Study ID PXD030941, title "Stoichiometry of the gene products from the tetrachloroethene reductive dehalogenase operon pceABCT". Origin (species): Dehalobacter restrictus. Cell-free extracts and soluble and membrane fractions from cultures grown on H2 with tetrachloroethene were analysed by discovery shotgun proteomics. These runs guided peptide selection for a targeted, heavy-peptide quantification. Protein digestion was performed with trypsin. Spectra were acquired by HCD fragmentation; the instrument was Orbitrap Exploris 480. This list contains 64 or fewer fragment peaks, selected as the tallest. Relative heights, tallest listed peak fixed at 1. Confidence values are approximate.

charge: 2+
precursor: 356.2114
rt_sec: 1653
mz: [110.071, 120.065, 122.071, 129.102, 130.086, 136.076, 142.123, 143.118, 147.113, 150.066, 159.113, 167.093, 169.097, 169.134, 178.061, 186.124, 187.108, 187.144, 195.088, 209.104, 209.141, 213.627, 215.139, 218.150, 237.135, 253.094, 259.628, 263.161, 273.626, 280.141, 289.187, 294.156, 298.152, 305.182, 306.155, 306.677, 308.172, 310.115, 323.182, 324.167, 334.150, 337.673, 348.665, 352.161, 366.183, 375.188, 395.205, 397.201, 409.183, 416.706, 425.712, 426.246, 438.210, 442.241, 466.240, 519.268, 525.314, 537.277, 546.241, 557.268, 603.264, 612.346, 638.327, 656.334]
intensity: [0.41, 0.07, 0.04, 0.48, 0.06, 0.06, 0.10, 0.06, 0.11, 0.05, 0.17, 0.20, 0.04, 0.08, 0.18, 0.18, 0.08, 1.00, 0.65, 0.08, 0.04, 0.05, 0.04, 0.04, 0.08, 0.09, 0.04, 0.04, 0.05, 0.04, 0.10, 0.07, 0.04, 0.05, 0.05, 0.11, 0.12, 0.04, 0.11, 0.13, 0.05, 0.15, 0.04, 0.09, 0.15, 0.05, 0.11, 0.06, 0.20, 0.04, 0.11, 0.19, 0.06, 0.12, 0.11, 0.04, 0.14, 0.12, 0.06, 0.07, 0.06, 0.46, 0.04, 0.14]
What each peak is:
129.102: y1-18
612.346: y6
110.071: imm(H)
426.246: y4
159.113: a2
525.314: y5
324.167: int. SVH
308.172: int. VHA
395.205: int. SVHA
306.677: y6(2+)
147.113: y1
289.187: y3
187.108: b2
130.086: y1-17
306.155: int. SVH-18
213.627: y4(2+)
280.141: int. HAA
169.097: b2-18
263.161: y5(2+)
218.150: y2
Leading candidate: VSVHAAK
P(correct): 99%
Alternative assignments: none close
PTMs: none
Molecular formula: C31H54N10O9
Mass error: +1.0 ppm
Share of listed intensity explained: 36%
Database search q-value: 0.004
Protein match: Small ribosomal subunit protein uS3 (rpsC, A0A857DEF4)
Taxon: Dehalobacter restrictus
Measured neutral mass: 710.408 Da
Order not shown by the fragments: none